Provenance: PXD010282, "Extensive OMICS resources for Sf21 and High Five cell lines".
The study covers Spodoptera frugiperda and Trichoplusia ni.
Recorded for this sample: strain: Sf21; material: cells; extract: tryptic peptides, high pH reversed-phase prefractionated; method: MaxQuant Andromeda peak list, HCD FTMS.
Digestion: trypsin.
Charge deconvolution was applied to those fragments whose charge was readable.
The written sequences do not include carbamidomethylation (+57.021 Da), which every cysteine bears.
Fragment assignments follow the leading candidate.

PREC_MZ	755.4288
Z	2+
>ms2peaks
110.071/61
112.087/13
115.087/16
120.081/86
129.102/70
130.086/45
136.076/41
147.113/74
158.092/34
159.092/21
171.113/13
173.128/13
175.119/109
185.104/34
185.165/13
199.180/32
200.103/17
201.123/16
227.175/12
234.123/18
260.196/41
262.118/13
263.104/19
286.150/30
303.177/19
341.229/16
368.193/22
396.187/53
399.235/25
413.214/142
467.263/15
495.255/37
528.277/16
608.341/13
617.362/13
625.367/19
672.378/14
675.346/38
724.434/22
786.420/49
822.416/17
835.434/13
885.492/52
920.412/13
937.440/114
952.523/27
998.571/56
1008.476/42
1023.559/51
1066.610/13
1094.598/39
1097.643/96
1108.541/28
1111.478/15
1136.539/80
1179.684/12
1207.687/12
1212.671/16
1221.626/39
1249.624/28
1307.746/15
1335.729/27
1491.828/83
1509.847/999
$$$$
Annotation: 175.119 y1 +R; 303.177 y3 +GA; 672.378 y7; 786.420 y8 +N; 885.492 y9 +V; 998.571 y10 +L; 1097.643 y11 +V; 1212.671 y12 +D; 185.104 b1 +(+27.99)-R; 413.214 b3 +LD; 625.367 b5 +VL; 724.434 b6 +V; 952.523 b8 +NN; 1023.559 b9 +A; 1094.598 b10 +A; 1207.687 b11 +I; 1335.729 b13 +GA; 158.092 y1-NH3; 286.150 y3-NH3; 399.235 y4-NH3; 1307.746 y13-H2O; 396.187 b3-NH3; 495.255 b4-NH3; 608.341 b5-NH3; 1179.684 a11; 1509.847 precursor; 112.087 immonium R-NH3
Candidate peptides:
1. (+27.99)-RLDVLVNNAAIGAR - 85%
Mods: formylation on the N-terminus; Molecular formula: C64H112N22O20; Calculated mass: 1508.8423 Da; Precursor mass error: +0.5 ppm; Bond coverage: 12 of 13; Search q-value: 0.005